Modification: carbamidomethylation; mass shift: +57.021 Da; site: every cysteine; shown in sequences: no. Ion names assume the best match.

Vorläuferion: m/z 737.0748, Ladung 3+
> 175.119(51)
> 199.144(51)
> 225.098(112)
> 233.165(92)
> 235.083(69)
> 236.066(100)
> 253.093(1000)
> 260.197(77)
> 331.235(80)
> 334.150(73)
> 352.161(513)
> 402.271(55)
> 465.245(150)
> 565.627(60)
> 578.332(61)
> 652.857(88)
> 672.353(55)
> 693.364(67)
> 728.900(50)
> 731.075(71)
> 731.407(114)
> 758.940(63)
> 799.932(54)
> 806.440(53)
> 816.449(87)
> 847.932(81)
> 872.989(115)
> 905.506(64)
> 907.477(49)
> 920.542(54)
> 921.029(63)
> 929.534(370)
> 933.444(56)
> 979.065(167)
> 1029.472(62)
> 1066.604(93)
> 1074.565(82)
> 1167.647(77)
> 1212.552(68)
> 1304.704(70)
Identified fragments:
* 253.093 = b2
* 352.161 = b3
* 929.534 = y9
* 979.065 = y18^2
* 465.245 = b4
* 872.989 = y16^2
* 731.407 = parent-H2O^3 iso1
* 225.098 = a2
* 1066.604 = y10
* 652.857 = y12^2
* 816.449 = y15^2
* 847.932 = b15^2
* 331.235 = y3
* 260.197 = y2
* 1167.647 = y11
* 334.150 = b3-H2O
* 731.075 = parent-H2O^3
* 1304.704 = y12
* 235.083 = b2-H2O
* 905.506 = b8
* 758.940 = y14^2
* 578.332 = b5
* 402.271 = y4
* 806.440 = b7
Candidates, best first:
1. DHVLIDLVHTHTNAQLAAIK (confident)
Modifications: none; Molecular formula: C98H161N29O29; Theoretical neutral mass: 2208.2015 Da; Bonds covered: 14 of 19; From protein: Annexin (Esi_0133_0048, D7FJE4); Protein positions: 125-144

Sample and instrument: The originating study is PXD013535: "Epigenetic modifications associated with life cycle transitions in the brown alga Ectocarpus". Species of origin: Ectocarpus siliculosus. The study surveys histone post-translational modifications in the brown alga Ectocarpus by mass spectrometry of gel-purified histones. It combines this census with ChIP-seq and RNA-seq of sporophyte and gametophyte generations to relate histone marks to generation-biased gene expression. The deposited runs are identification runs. Experimental condition: strain: Ec32; material: histones from isolated nuclei; extract: acid-extracted histones, SDS-PAGE gel band, protease digest. The peptides come from proteins digested with trypsin. Mass spectrometer: Q Exactive HF-X. Fragmentation method: HCD.